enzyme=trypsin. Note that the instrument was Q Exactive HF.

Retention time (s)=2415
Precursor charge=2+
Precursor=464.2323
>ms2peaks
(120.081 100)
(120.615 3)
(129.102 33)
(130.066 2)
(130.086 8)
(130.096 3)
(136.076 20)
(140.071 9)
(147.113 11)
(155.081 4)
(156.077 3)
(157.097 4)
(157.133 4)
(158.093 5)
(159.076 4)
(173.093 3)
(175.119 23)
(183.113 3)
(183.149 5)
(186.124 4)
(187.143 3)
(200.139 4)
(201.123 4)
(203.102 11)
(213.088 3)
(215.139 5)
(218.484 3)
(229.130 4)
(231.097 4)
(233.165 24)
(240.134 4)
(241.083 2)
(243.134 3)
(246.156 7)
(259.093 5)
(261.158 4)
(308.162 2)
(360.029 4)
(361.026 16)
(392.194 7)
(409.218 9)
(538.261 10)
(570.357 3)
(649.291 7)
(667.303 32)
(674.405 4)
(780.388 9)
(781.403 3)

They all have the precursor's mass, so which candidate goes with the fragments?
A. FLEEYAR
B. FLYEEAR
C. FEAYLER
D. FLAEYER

FLEEYAR, option A. Matched fragment ions of the b and y series: 7 for A, 5 for B, 2 for C and 4 for D.

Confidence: 99%
Fragment ions:
- Imm-F, 120.081
- Imm-Y, 136.076
- y1-NH3, 158.093
- y1, 175.119
- internal-LE-CO, 215.139
- y2-NH3, 229.130
- internal-EE-CO, 231.097
- a2, 233.165
- internal-EE-H2O, 241.083
- internal-LE, 243.134
- y2, 246.156
- internal-EE, 259.093
- b2, 261.158
- y3-NH3, 392.194
- y3, 409.218
- y4, 538.261
- y5-H2O, 649.291
- y5, 667.303
- y6, 780.388